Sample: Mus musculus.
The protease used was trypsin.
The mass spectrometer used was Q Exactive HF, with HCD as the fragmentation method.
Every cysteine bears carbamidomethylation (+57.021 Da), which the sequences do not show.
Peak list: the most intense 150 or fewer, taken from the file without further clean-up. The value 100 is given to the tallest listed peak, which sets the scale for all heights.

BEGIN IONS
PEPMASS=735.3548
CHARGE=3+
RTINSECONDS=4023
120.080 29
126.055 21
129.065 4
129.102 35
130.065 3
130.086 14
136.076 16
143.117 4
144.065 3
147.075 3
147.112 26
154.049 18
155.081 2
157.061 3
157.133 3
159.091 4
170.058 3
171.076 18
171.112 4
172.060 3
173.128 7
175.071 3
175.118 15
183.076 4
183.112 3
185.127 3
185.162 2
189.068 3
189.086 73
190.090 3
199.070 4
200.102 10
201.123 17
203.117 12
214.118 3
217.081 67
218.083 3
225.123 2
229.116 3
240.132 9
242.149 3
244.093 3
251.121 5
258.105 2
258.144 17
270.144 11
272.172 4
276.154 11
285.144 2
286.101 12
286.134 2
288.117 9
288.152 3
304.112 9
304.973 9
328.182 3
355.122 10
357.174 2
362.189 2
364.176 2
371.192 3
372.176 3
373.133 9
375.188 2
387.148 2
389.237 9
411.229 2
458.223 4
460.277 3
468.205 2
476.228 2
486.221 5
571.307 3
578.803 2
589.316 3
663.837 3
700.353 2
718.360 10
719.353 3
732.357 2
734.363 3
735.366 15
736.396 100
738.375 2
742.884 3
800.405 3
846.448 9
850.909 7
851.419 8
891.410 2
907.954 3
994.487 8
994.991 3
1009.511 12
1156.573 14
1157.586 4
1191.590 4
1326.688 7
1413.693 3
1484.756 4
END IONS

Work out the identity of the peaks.
147.112 -> y1 +K | 276.154 -> y2 +E | 389.237 -> y3 +L | 460.277 -> y4 +A | 589.316 -> y5 +E | 718.360 -> y6 +E | 846.448 -> y7 +K | 1009.511 -> y8 +Y | 1156.573 -> y9 +F | 578.803 -> y9^2+ | 1326.688 -> y11 +GL | 663.837 -> y11^2+ | 1413.693 -> y12 +S | 1484.756 -> y13 +A | 742.884 -> y13^2+ | 850.909 -> y15^2+ +SE | 994.487 -> y18^2+ +SSL | 217.081 -> b2 +SE | 304.112 -> b3 +S | 129.102 -> y1-18 | 130.086 -> y1-17 | 258.144 -> y2-18 | 571.307 -> y5-18 | 700.353 -> y6-18 | 199.070 -> b2-18 | 286.101 -> b3-18 | 373.133 -> b4-18 | 486.221 -> b5-18 | 189.086 -> a2 | 143.117 -> int. GL-28 | 147.075 -> int. SS-28 | 157.061 -> int. SS-18 | 157.133 -> int. AL-28 | 171.112 -> int. GL | 173.128 -> int. SL-28 | 175.071 -> int. SS | 183.112 -> int. SL-18 | 185.127 -> int. AL | 201.123 -> int. SL | 270.144 -> int. SSL-18 | 288.117 -> int. SEA | 288.152 -> int. SSL | 375.188 -> int. SSLS | 458.223 -> int. KEEA | 120.080 -> imm(F) | 136.076 -> imm(Y) | 190.090 -> a2 iso1 | 218.083 -> b2 iso1 | 851.419 -> y15^2+ iso1 | 994.991 -> y18^2+ iso1 | 1157.586 -> y9 iso1

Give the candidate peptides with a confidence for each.
SESSLSEASGLFYKEEALEK (prob. 0.99)